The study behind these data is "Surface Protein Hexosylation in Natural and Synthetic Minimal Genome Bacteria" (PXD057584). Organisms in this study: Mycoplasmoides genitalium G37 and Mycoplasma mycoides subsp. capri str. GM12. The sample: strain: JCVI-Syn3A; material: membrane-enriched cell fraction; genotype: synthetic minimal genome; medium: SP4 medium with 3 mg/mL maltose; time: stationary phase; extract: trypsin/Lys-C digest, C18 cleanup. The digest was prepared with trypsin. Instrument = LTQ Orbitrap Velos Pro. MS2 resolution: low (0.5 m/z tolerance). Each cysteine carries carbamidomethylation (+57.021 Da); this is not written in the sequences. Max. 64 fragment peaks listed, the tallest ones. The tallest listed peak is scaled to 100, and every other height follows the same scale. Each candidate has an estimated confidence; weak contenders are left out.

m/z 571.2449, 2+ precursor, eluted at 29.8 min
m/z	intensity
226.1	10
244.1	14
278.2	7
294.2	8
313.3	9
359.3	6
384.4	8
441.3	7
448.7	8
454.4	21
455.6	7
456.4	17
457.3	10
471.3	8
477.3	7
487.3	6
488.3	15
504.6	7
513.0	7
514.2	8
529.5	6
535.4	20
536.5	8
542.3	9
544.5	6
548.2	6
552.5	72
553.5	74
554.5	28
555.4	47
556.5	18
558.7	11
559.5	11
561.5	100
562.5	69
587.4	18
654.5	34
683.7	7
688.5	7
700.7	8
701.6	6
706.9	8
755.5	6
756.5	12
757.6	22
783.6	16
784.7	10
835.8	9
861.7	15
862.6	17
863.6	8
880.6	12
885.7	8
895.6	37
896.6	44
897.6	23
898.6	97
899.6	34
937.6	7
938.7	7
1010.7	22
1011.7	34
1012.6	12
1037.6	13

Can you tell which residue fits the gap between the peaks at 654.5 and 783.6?
The difference is 129.1, which corresponds to glutamate (E), residue mass 129.0.

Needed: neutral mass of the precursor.
Multiplying (m/z − 1.00728) by 2 gives a neutral mass of 1140.475 Da.

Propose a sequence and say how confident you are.
1) NEDEVTFCK, 0.99

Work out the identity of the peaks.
{"244.1": "b2", "278.2": "y4++", "359.3": "b3", "454.4": "y3", "455.6": "y3 isotope", "471.3": "b4-NH3", "488.3": "b4", "555.4": "y4", "556.5": "y4 isotope", "587.4": "b5", "654.5": "y5", "688.5": "b6", "783.6": "y6", "784.7": "y6 isotope", "898.6": "y7", "899.6": "y7 isotope"}

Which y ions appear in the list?
y3, y4, y5, y6 and y7.

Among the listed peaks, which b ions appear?
b2, b3, b4, b5 and b6.